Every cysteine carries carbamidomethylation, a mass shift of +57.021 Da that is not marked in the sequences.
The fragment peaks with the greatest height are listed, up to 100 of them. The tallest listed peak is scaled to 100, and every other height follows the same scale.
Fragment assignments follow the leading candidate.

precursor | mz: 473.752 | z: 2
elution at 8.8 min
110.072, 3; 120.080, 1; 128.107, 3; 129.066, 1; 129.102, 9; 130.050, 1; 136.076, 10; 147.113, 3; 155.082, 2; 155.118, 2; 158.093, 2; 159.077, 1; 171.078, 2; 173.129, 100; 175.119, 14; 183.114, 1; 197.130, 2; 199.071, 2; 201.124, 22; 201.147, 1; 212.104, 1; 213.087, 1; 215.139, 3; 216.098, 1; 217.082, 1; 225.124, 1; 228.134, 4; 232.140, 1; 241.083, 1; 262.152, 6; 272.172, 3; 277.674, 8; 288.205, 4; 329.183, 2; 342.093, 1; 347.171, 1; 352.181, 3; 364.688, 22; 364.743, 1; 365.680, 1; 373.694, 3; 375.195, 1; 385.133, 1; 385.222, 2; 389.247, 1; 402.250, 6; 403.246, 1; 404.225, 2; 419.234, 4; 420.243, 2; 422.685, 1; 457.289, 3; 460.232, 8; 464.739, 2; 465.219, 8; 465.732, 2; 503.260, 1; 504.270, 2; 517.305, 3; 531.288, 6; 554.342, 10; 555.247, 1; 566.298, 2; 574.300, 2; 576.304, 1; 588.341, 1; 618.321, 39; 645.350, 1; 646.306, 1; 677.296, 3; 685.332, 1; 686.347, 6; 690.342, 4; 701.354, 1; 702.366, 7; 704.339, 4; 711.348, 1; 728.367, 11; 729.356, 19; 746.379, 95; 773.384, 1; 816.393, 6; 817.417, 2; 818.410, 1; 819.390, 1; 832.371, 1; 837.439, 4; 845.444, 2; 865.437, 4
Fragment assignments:
- 175.119: y1 +R
- 288.205: y2 +I
- 402.250: y3 +N
- 531.288: y4 +E
- 618.321: y5 +S
- 746.379: y6 +Q
- 373.694: y6 2+
- 845.444: y7 +V
- 201.124: b2 +TV
- 329.183: b3 +Q
- 158.093: y1-NH3
- 385.222: y3-NH3
- 728.367: y6-H2O
- 729.356: y6-NH3
- 364.688: y6-H2O 2+
- 183.114: b2-H2O
- 173.129: a2
- 199.071: int SE-H2O
- 216.098: int QS
- 217.082: int SE
- 228.134: int VQ
Proposed peptide: TVQSENIR
Estimated confidence: confident, 99%
Modified residues: none | Chemical formula: C38H67N13O15 | Monoisotopic mass: 945.4880 Da | Intensity explained: 66% | Backbone bonds with an ion: 7 of 7 | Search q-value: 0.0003 | Protein match: Microtubule-actin cross-linking factor 1, isoforms 1/2/3/4 (Macf1, Q9QXZ0) | Residues: 3245-3252 | Species: Mus musculus | Measured neutral mass: 945.489 Da | Residues the ladder does not order: none

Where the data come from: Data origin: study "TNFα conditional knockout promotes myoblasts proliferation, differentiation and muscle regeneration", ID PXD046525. This sample is of Mus musculus origin. Sample conditions: material: primary myoblasts; genotype: floxed control (Tnf flox); time: 2 days differentiation; extract: nuclear protein fraction. Digest: trypsin. Spectra from Orbitrap Exploris 480, fragmentation method HCD.